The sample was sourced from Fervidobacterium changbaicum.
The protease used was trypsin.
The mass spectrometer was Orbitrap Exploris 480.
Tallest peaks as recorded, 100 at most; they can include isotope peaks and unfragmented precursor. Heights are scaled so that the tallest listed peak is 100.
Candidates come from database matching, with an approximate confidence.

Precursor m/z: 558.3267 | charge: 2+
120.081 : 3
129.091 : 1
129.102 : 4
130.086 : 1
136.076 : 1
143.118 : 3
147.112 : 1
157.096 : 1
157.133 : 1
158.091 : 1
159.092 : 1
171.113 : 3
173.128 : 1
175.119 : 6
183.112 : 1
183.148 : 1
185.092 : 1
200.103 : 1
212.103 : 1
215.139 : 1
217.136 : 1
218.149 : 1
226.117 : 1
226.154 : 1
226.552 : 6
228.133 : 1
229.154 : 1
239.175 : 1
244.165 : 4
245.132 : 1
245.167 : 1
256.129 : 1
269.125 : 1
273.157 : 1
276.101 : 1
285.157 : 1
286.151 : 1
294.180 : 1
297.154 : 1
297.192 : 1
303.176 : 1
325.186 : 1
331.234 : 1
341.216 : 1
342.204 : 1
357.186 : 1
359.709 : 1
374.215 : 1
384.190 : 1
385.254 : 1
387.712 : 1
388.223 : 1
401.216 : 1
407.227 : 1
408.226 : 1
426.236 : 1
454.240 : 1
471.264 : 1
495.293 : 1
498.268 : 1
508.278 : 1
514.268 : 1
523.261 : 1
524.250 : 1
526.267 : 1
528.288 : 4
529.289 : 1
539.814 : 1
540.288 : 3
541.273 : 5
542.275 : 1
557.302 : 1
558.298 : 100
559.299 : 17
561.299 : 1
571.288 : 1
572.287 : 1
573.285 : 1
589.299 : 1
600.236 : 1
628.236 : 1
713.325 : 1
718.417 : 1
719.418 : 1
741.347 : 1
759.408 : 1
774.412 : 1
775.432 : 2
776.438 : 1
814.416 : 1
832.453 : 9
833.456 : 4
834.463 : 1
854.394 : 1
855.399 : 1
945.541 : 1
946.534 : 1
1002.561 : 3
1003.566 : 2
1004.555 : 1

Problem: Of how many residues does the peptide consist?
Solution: Residues: 11.

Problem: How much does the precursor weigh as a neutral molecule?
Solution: Computed: 1114.639 Da. Method: (m/z − 1.00728) × 2.

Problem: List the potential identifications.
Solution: LGIGGPITYPK
Certainty: probable, 95%
Also possible: IGIGGPITYPK - unlikely, 5%

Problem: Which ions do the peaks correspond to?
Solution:
147.112: y1 +K
244.165: y2 +P
407.227: y3 +Y
508.278: y4 +T
718.417: y6 +PI
359.709: y6(2+)
775.432: y7 +G
388.223: y7(2+)
832.453: y8 +G
945.541: y9 +I
1002.561: y10 +G
171.113: b2 +LG
341.216: b4 +IG
495.293: b6 +GP
129.102: y1-18
130.086: y1-17
226.154: y2-18
143.118: a2
212.103: internal-GGP
228.133: internal-GIG
285.157: internal-GIGG
325.186: internal-IGGP
136.076: imm Y
245.167: y2 M+1
719.418: y6 M+1
776.438: y7 M+1
833.456: y8 M+1
834.463: y8 M+2
1003.566: y10 M+1